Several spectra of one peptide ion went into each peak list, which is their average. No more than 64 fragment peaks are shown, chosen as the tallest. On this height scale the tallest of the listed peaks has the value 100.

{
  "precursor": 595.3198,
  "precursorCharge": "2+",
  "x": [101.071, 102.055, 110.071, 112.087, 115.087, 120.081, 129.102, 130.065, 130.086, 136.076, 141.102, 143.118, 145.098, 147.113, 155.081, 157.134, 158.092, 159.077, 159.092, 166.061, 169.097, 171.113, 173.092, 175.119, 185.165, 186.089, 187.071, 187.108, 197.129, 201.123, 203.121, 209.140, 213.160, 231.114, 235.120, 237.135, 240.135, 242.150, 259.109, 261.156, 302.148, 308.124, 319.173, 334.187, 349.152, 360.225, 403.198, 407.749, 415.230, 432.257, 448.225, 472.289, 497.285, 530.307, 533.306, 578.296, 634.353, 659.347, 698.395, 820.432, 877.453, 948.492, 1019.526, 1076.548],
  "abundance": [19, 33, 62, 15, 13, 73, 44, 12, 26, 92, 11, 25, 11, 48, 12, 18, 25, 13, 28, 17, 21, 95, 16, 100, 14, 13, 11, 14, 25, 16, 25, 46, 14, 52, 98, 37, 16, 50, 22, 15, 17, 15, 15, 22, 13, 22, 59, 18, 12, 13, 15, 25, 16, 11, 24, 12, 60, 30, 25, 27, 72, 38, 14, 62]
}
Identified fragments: 175.119 [y1 +R]; 319.173 [y3 +GS]; 432.257 [y4 +L]; 533.306 [y5 +T]; 634.353 [y6 +T]; 820.432 [y7 +W]; 877.453 [y8 +G]; 948.492 [y9 +A]; 1019.526 [y10 +A]; 1076.548 [y11 +G]; 171.113 [b2 +IG]; 242.150 [b3 +A]; 158.092 [y1-NH3]; 302.148 [y3-NH3]; 415.230 [y4-NH3]; 143.118 [a2]; 112.087 [Imm-R-NH3]; 159.092 [Imm-W]
Call: IGAAGWTTLGSR - very strong, 99%
Chemical formula: C52H84N16O16; Explained intensity: 36%; Taxon: Escherichia coli; Residues whose order the peaks leave open: G10-S11

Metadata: Species: Escherichia coli. Fragmentation was done with HCD.